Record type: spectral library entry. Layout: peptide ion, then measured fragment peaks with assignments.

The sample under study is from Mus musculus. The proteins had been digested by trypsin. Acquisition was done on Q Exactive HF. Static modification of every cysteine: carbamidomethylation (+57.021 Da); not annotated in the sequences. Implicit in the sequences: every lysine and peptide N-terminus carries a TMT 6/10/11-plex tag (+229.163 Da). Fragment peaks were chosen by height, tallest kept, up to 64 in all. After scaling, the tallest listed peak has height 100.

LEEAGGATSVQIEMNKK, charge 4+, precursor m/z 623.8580
101.0716 / 13 "Imm-Q"
102.0557 / 6 "Imm-E"
110.0721 / 5
113.0602 / 19
120.0813 / 6
133.0612 / 6
133.0863 / 18
153.0666 / 5
159.1132 / 14
171.0766 / 10
175.1192 / 11
177.1128 / 5
197.1291 / 8
212.1036 / 6
214.1554 / 12
224.1399 / 5
228.1350 / 10 "VQ internal"
230.1705 / 63 "intact tag"
269.1250 / 6
315.2598 / 7 "a1"
336.6922 / 10
343.2545 / 11 "b1"
358.2659 / 5 "y1-18"
365.2030 / 9
376.2762 / 25 "y1"
393.7134 / 8
424.2923 / 16 "y3^2"
470.7543 / 7
472.2983 / 21 "b2"
489.8127 / 34 "y4^2"
500.2702 / 8
505.2610 / 8
545.3289 / 6 "y5-18^2"
554.3348 / 54 "y5^2"
573.3449 / 9 "a3"
591.8137 / 21
601.3406 / 48 "b3"
610.8762 / 48 "y6^2"
644.3841 / 6 "a4"
654.3671 / 8 "b4-18"
665.9025 / 11 "y7-18^2"
666.3943 / 24 "y7-17^2"
672.3774 / 27 "b4"
674.9061 / 32 "y7^2"
724.4405 / 7 "y8^2"
729.3994 / 30 "b5"
758.4252 / 8 "a6"
759.4387 / 5 "y9-17^2"
767.9556 / 6 "y9^2"
786.4213 / 100 "b6"
821.4913 / 6
829.4659 / 12 "a7"
857.4584 / 37 "b7"
940.4946 / 6 "b8-18"
950.5368 / 9
952.5432 / 6
958.5076 / 7 "b8"
1027.5245 / 25 "b9-18"
1045.5348 / 7 "b9"
1063.6187 / 6
1066.6244 / 5
1107.6597 / 7 "y5"
1174.6539 / 8
1191.6757 / 6
Estimated confidence: 0.99

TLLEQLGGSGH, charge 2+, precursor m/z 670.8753
101.0716 / 8 "Imm-Q"
102.0556 / 10 "Imm-E"
110.0719 / 100 "Imm-H"
120.0813 / 9
136.0760 / 8
150.0666 / 3
156.0771 / 99 "y1"
167.0931 / 9
173.1499 / 7
175.1192 / 7
175.1571 / 3
176.1601 / 6
178.0615 / 3
186.1536 / 4
188.1602 / 6
195.0879 / 13 "y2-18"
197.1291 / 3
213.0987 / 32 "y2"
229.1675 / 3
230.1706 / 66 "intact tag"
240.0982 / 3 "EQ-18 internal"
243.1345 / 3 "LE internal"
258.1091 / 3 "EQ internal"
287.1925 / 4
300.1326 / 6 "y3"
303.2235 / 6 "a1"
307.6954 / 3
313.2080 / 3
315.2602 / 3
329.2394 / 4
331.2182 / 28 "b1"
343.2548 / 6
357.1525 / 7 "y4"
376.2766 / 18
400.2763 / 3
414.1741 / 13 "y5"
416.3078 / 8 "a2"
426.2913 / 3 "b2-18"
431.7534 / 2
444.3025 / 40 "b2"
445.7517 / 3
505.3192 / 8
527.2582 / 3 "y6"
529.3932 / 5 "a3"
538.7825 / 7
557.3872 / 33 "b3"
571.3420 / 7
597.3577 / 5
618.4032 / 6
658.4344 / 9 "a4"
685.4316 / 3
686.4302 / 47 "b4"
703.4568 / 12
744.4295 / 3
786.4950 / 9 "a5"
810.4673 / 3
814.4891 / 33 "b5"
828.4799 / 3
899.5816 / 3 "a6"
927.5731 / 6 "b6"
984.5983 / 5 "b7"
1041.6250 / 4 "b8"
1076.5607 / 4
1100.6523 / 3
Estimated confidence: 0.99

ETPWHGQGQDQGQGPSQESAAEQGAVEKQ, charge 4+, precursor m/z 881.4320
101.0717 / 22 "Imm-Q"
102.0557 / 9 "Imm-E"
110.0719 / 19 "Imm-H"
147.0768 / 9 "y1"
155.0819 / 12 "GP internal"
157.0976 / 10
186.0878 / 22 "GQ internal"
201.0877 / 15 "AE internal"
224.1035 / 12
230.1140 / 9 "SAA internal"
230.1708 / 94 "intact tag"
240.0984 / 23 "QE-18 internal"
258.1091 / 17 "QE internal"
295.1402 / 10 "PSQ-18 internal"
297.1200 / 20
313.1510 / 17 "PSQ internal"
327.1302 / 8
352.1622 / 8
359.2135 / 28 "b1"
370.1725 / 11 "QGPS internal"
416.2351 / 8
426.7327 / 10
440.7312 / 11 "b5^2"
442.1954 / 10 "PSQE internal"
460.2617 / 43 "b2"
469.2411 / 13 "b6^2"
487.3089 / 28 "y2-17"
504.3357 / 84 "y2"
533.2707 / 20 "b7^2"
561.7818 / 13 "b8^2"
570.2953 / 9
579.2726 / 8
586.3781 / 8 "VEK internal"
615.3690 / 17 "y3-18"
625.8116 / 27 "b9^2"
633.3787 / 100 "y3"
674.8140 / 8 "b10-17^2"
683.3250 / 62 "b10^2"
691.8378 / 15
714.4393 / 17 "y4-18"
715.3936 / 22
732.4478 / 62 "y4"
743.3951 / 51 "b4"
747.3543 / 35 "b11^2"
767.3584 / 12 "b12-17^2"
775.8660 / 34 "b12^2"
784.3796 / 20
803.4851 / 27 "y5"
825.8973 / 16
831.3844 / 13 "b13-17^2"
839.8945 / 51 "b13^2"
842.4972 / 9 "y6-18"
852.4594 / 19
859.8954 / 21 "b14-17^2"
860.5054 / 72 "y6"
868.4053 / 41 "b14^2"
937.4796 / 13 "b6"
951.9413 / 9 "b16-17^2"
971.5413 / 20 "y7-17"
988.5656 / 17 "y7"
1065.5348 / 15 "b7"
1117.6132 / 12 "y8"
1188.6444 / 10 "y9"
1365.6440 / 12 "b10"
Estimated confidence: 0.99

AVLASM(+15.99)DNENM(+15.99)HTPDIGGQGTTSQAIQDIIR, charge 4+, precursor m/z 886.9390
101.0716 / 20 "Imm-Q"
110.0719 / 79 "Imm-H"
115.0506 / 9 "GG internal"
136.0760 / 22
156.0771 / 100
175.1193 / 47 "y1"
185.0924 / 14 "PD-28 internal"
209.1036 / 12
213.0873 / 12 "PD internal"
216.0986 / 12 "SQ internal"
227.1142 / 41
230.1706 / 53 "intact tag"
239.1144 / 10 "HT internal"
242.1137 / 10
244.0933 / 17 "NE internal"
271.1769 / 10 "y2-17"
287.1359 / 9 "QGT internal"
288.2033 / 16 "y2"
301.2078 / 24 "b1"
315.2601 / 11
340.1983 / 11
343.2545 / 15
357.1771 / 16 "IQD internal"
372.2816 / 12 "a2"
376.2760 / 21
400.2763 / 44 "b2"
401.2878 / 49 "y3"
428.2142 / 9 "AIQD internal"
430.2873 / 17
513.3608 / 43 "b3"
516.3153 / 25 "y4"
529.3570 / 18
584.3984 / 46 "b4"
600.3929 / 19
607.8519 / 14
627.3484 / 10 "y5-17"
629.3007 / 12
644.3743 / 43 "y5"
653.4193 / 10 "b5-18"
657.4152 / 29
664.8204 / 13
671.4318 / 20 "b5"
755.8620 / 9
756.4831 / 45
757.4572 / 51 "y6"
774.3839 / 10
792.3865 / 9
806.3867 / 15
828.4960 / 62 "y7"
838.3889 / 10 "b13^2"
857.5309 / 19
869.4957 / 18 "b7-64"
912.4252 / 10
933.4955 / 11 "b7"
939.5336 / 15 "y8-17"
956.5573 / 21 "y8"
1043.5873 / 41 "y9"
1115.6290 / 28
1144.6357 / 25 "y10"
1214.6980 / 9
1271.7194 / 14
1302.7041 / 10 "y12"
1303.7122 / 10 "y12 13C"
1434.7830 / 12
Estimated confidence: 0.99

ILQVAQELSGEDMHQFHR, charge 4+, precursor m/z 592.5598
101.0716 / 19 "Imm-Q"
102.0556 / 20 "Imm-E"
110.0719 / 26 "Imm-H"
112.0875 / 4 "Imm-R-17"
120.0813 / 28 "Imm-F"
141.1025 / 6
158.0928 / 7 "y1-17"
169.0978 / 6
175.1193 / 46 "y1"
197.1289 / 5
200.1034 / 11 "AQ internal"
207.1135 / 4
215.1396 / 14
230.1135 / 6 "QE-28 internal"
230.1706 / 32 "intact tag"
240.0983 / 8 "QE-18 internal"
241.0822 / 7
245.0770 / 4 "ED internal"
258.1098 / 6 "QE internal"
274.1039 / 4 "SGE internal"
292.7028 / 7
301.1977 / 14
302.0984 / 5 "GED internal"
312.1779 / 13 "y2"
315.2599 / 14 "a1"
329.2391 / 8
343.2546 / 37 "b1"
362.6867 / 11 "y5^2"
375.1987 / 8
376.2761 / 10
389.1303 / 7 "SGED internal"
433.2981 / 22
442.3226 / 7
456.3390 / 54 "b2"
459.2468 / 20 "y3"
472.2978 / 8
473.3655 / 19
504.3346 / 23
556.4020 / 12 "a3"
557.3509 / 19
578.7535 / 4 "y9^2"
583.3948 / 4
584.3982 / 100 "b3"
587.3057 / 25 "y4"
601.3396 / 7
601.3880 / 43
614.3702 / 10
622.2676 / 8 "y10^2"
655.4731 / 6 "a4"
657.2574 / 4
659.2571 / 5
683.4671 / 37 "b4"
685.4459 / 4
713.4401 / 8
724.3659 / 21 "y5"
754.5046 / 16 "b5"
782.4619 / 14
800.4732 / 12
855.4050 / 15 "y6"
947.5410 / 5
970.4301 / 9 "y7"
1076.5822 / 12
1156.4979 / 8 "y9"
1243.5277 / 13 "y10"
Estimated confidence: 0.99